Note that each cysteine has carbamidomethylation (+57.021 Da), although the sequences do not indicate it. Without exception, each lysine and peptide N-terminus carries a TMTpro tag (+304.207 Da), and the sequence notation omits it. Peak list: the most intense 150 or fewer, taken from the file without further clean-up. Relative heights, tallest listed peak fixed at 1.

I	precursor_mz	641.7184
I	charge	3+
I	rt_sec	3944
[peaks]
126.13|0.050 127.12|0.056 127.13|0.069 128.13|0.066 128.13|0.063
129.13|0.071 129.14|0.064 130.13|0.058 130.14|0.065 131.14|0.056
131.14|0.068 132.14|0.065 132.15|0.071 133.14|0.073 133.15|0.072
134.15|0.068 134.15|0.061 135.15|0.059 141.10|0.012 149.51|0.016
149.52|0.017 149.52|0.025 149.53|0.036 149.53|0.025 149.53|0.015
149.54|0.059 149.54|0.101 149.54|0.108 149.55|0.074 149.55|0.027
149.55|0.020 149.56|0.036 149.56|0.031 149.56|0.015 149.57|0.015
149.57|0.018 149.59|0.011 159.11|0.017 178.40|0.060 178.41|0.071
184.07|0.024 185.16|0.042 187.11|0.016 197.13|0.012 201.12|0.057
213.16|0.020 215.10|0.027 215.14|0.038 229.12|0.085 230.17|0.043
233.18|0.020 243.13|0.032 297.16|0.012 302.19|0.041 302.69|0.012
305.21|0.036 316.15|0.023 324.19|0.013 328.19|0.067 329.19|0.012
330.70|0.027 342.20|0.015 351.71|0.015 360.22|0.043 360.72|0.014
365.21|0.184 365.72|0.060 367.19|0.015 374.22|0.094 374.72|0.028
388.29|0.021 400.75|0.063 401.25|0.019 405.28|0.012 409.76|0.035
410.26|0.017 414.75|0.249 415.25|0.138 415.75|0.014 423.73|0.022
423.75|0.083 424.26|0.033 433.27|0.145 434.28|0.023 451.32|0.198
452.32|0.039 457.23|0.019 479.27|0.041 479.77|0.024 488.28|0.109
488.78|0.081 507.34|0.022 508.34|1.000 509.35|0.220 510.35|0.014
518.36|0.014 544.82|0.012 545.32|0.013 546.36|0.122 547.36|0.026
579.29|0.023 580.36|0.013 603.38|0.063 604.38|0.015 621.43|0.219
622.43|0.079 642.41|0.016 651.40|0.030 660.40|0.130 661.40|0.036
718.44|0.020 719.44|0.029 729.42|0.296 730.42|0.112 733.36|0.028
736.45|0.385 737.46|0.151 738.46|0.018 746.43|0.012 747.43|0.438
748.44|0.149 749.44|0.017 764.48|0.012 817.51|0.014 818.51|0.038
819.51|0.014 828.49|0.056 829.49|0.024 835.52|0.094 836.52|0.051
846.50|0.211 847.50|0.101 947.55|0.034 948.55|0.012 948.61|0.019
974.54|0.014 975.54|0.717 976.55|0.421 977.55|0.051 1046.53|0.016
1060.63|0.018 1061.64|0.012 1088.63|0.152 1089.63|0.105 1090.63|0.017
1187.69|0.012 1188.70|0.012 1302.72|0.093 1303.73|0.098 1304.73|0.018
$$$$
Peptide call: QLGGSVELVDIGK (secure, 99%)
Precursor mass error: -0.0 ppm
Bonds covered: 12 of 12
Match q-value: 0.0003
Protein's organism: Homo sapiens
Measured neutral mass: 1922.133 Da
Assignments: 451.32: y1; 508.34: y2; 621.43: y3; 736.45: y4; 835.52: y5; 948.61: y6; 433.27: b1; 546.36: b2; 603.38: b3; 660.40: b4; 747.43: b5; 846.50: b6; 975.54: b7; 1088.63: b8; 1187.69: b9; 1302.72: b10; 718.44: y4-H2O; 817.51: y5-H2O; 729.42: b5-H2O; 828.49: b6-H2O; 405.28: a1; 518.36: a2; 719.44: a5; 818.51: a6; 947.55: a7; 1060.63: a8; 159.11: int. SV-CO; 185.16: int. LV-CO; 187.11: int. SV; 201.12: int. VE-CO; 213.16: int. LV; 215.10: int. VD; 215.14: int. EL-CO; 229.12: int. VE; 243.13: int. EL; 316.15: int. SVE; 324.19: int. VEL-H2O; 328.19: int. LVD; 342.20: int. VEL; 457.23: int. ELVD; 305.21: tag ion; 126.13: reporter ion; 127.12: reporter ion; 127.13: reporter ion; 128.13: reporter ion; 128.13: reporter ion; 129.13: reporter ion; 129.14: reporter ion; 130.13: reporter ion; 130.14: reporter ion; 131.14: reporter ion; 131.14: reporter ion; 132.14: reporter ion; 132.15: reporter ion; 133.14: reporter ion; 133.15: reporter ion; 134.15: reporter ion; 134.15: reporter ion; 135.15: reporter ion; 329.19: int. LVD iso1; 434.28: b1 iso1; 452.32: y1 iso1; 509.35: y2 iso1; 510.35: y2 iso2; 547.36: b2 iso1; 604.38: b3 iso1; 622.43: y3 iso1; 661.40: b4 iso1; 730.42: b5-H2O iso1; 737.46: y4 iso1; 738.46: y4 iso2; 748.44: b5 iso1; 749.44: b5 iso2; 819.51: a6 iso1; 829.49: b6-H2O iso1; 836.52: y5 iso1; 847.50: b6 iso1; 948.55: a7 iso1; 976.55: b7 iso1; 977.55: b7 iso2; 1061.64: a8 iso1; 1089.63: b8 iso1; 1090.63: b8 iso2; 1188.70: b9 iso1; 1303.73: b10 iso1; 1304.73: b10 iso2

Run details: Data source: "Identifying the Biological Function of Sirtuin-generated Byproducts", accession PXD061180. Organism(s): Homo sapiens. Recorded for this sample: strain: HCT116; material: cell lysate; extract: soluble fraction after 48-58 °C heat gradient; multiplexed treatments: water control, O-acetyl-ADP-ribose, ADP-ribose, nicotinamide, NAD, AMP (1 mM each). Proteolysis was carried out with trypsin. Instrument: Orbitrap Fusion Lumos; fragmentation: HCD.